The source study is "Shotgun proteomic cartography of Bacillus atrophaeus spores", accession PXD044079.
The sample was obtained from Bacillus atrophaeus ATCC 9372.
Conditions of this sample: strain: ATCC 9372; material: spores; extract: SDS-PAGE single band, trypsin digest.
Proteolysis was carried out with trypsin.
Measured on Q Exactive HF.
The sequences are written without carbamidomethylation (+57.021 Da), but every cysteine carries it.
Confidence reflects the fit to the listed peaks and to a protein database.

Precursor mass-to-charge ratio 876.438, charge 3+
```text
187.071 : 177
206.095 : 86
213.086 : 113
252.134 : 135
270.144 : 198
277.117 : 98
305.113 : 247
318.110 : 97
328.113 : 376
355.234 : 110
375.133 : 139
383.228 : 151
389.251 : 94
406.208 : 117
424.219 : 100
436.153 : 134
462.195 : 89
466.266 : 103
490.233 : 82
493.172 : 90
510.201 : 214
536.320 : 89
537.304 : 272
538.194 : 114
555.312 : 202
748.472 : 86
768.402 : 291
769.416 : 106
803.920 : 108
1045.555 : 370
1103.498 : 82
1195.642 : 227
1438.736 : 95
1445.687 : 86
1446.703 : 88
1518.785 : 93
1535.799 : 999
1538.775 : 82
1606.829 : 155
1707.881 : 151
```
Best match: GEMGYPTALTAPGWGFQDVLFNKK
How sure: confident
PTMs: none | Chemical formula: C122H179N29O34S | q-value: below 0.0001 | Observed mass: 2626.292 Da | Order taken from the database: G1-E2, P6-L9, G13-W14, G15-D18, V19-L20, N22-K24
Annotated peaks: y3 389.251, y4 536.320, y6 748.472, y10 1195.642, y12 1438.736, y13 1535.799, y13^2 768.402, y14 1606.829, y14^2 803.920, y15 1707.881, y19^2 1045.555, b2 187.071, b3 318.110, b4 375.133, b5 538.194, y13-17 1518.785, a5 510.201, internal PTA-18 252.134, internal PTA 270.144, internal PTAL 383.228, internal PTALTA 555.312